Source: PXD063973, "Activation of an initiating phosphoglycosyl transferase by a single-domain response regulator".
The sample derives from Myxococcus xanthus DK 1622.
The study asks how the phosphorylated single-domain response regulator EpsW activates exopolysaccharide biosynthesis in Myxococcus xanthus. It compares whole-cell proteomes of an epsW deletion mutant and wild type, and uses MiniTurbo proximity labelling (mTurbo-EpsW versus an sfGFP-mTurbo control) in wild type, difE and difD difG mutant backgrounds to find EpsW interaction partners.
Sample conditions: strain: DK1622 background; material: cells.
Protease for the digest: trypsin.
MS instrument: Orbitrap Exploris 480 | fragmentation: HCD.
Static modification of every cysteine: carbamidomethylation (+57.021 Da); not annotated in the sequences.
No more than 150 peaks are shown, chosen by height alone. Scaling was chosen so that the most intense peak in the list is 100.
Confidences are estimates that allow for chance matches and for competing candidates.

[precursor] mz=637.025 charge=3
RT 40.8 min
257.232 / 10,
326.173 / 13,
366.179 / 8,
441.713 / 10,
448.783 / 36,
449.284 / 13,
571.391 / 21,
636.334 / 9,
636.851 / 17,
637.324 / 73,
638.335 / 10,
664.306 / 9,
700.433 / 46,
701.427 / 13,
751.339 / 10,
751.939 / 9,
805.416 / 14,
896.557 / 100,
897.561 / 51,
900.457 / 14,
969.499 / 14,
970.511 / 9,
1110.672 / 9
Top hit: IDSPDASLTLPVEAVLLR
Confidence: 60%
Precursor neutral mass: 1908.053 Da
Annotation:
326.173 internal PVE
448.783 y8 2+
449.284 y8 2+ 13C
571.391 y5
700.433 y6
896.557 y8
897.561 y8 13C
1110.672 y10